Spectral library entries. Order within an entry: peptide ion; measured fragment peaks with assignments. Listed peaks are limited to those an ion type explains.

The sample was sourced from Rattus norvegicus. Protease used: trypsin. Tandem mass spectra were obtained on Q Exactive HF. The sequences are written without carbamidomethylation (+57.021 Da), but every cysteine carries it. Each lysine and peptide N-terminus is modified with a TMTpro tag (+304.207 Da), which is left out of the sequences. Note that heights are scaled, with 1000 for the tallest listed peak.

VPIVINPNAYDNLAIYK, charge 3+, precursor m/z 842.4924
136.08 / 251 "imm Y"
212.10 / 228 "internal NP"
228.13 / 119 "internal IN"
283.14 / 226 "internal PNA"
305.21 / 155 "intact tag"
310.21 / 50 "internal PIV"
376.29 / 137 "a1"
404.28 / 1000 "b1"
451.32 / 682 "y1"
537.34 / 72 "internal PIVIN"
561.23 / 137 "internal PNAYD"
586.42 / 83 "a3"
614.38 / 978 "y2"
614.42 / 480 "b3"
675.27 / 119 "internal PNAYDN"
685.49 / 49 "a4"
713.49 / 937 "b4"
727.47 / 573 "y3"
798.51 / 678 "y4"
826.57 / 590 "b5"
911.59 / 68 "y5"
940.62 / 973 "b6"
1025.63 / 78 "y6"
1037.67 / 57 "b7"
1140.66 / 102 "y7"
1151.71 / 67 "b8"
1205.72 / 82 "b9-NH3"
1222.75 / 358 "b9"
1303.72 / 56 "y8"
1483.81 / 47 "b11-NH3"
1710.94 / 72 "b13-NH3"
1727.96 / 177 "b13"
Assignment confidence: very high